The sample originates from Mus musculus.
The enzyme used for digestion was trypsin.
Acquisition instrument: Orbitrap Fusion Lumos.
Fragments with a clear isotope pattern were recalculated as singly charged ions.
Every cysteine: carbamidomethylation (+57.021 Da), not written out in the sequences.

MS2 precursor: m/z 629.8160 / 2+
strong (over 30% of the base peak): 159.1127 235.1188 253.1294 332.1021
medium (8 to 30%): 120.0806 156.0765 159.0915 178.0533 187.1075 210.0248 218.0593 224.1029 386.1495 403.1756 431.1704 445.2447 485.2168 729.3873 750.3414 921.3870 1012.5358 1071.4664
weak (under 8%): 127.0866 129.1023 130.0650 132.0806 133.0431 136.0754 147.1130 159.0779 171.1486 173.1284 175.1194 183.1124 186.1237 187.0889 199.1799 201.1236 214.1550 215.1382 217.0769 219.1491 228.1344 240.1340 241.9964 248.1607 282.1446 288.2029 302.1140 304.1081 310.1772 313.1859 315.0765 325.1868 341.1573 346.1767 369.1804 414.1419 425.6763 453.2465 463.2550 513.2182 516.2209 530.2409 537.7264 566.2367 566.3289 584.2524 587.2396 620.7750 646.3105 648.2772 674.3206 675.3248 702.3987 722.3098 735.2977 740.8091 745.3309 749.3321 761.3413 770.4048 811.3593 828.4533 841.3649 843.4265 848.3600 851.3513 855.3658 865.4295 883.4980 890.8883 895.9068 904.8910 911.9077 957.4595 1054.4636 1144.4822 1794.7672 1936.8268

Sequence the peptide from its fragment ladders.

From precursor m/z 629.8160 and charge 2+, the neutral mass comes to 1257.617 Da.

From the C-terminus, the y series, with water plus one proton (19.018) as its origin:
y1 156.0765: +137.0587 = H
y2 253.1294: +97.0529 = P
y4 453.2465: +200.1171 = a gap, perhaps L/I + S, or T + V
y5 566.3289: +113.0824 = L/I
y6 729.3873: +163.0584 = Y
y7 828.4533: +99.0660 = V
Beyond the last y ion, up to the whole peptide (MH+): 430.17 = an unresolved gap

Reading the b ions from the N-terminus, with a proton (1.007) as the start:
b2 218.0593: +217.0520 = a gap, perhaps C(+57.02) + G
b3 332.1021: +114.0428 = N
b4 431.1704: +99.0683 = V
b5 530.2409: +99.0705 = V

Putting the steps together: [217.0520]NVVYL[200.1171]PH. This is not a full sequence. Mass does not tell L from I, so L stands for either.

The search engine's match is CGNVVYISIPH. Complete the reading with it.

217.0520 = C[Carbamidomethyl]G (calculated 217.052)
200.1171 = SI (calculated 200.116)
Whole peptide: calculated 1257.618 Da, measured 1257.617.

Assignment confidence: 99%
Identified fragments: a1 = 133.0431, immonium Y = 136.0754, y1 = 156.0765, b2 = 218.0593, y2-H2O = 235.1188, y2 = 253.1294, a3 = 304.1081, internal NVV = 313.1859, b3-NH3 = 315.0765, b3 = 332.1021, a4 = 403.1756, b4-NH3 = 414.1419, b4 = 431.1704, y4 = 453.2465, internal VYIS = 463.2550, b5 = 530.2409, y5 = 566.3289, y6 = 729.3873, y7 = 828.4533